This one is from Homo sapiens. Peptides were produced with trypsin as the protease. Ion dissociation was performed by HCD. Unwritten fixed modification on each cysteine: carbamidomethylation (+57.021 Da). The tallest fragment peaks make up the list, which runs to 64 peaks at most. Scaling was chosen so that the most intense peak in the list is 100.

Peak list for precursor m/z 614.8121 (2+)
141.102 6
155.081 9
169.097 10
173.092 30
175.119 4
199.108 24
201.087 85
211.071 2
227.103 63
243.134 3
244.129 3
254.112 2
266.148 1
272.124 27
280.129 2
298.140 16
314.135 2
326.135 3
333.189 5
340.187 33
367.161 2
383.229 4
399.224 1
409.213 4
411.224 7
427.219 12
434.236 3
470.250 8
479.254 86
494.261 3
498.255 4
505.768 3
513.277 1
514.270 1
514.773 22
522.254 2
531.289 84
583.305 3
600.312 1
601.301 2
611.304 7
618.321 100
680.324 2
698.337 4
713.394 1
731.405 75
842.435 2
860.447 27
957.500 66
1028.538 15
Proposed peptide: AEAPELSPTGTR
Est. probability: 0.99
PTMs: none
Molecular formula: C51H85N15O20
Monoisotopic mass: 1227.6095 Da
Bond coverage: 9 of 11
Observed mass: 1227.610 Da
Marked peaks:
int. AP-28	141.10
int. AP	169.10
a2	173.09
y1	175.12
int. PT	199.11
b2	201.09
int. PE	227.10
int. EL	243.13
a3	244.13
b3-18	254.11
b3	272.12
int. EAP-18	280.13
int. EAP	298.14
y3	333.19
int. PEL	340.19
int. LSPT	399.22
int. APEL	411.22
int. PELS	427.22
y4	434.24
y9-18^2	470.25
y9^2	479.25
y10-18^2	505.77
y5-18	513.28
y10^2	514.77
y5	531.29
a6	583.31
y6-18	600.31
b6	611.30
y6	618.32
b7-18	680.32
b7	698.34
y7-18	713.39
y7	731.41
y8-18	842.44
y8	860.45
y9	957.50
y10	1028.54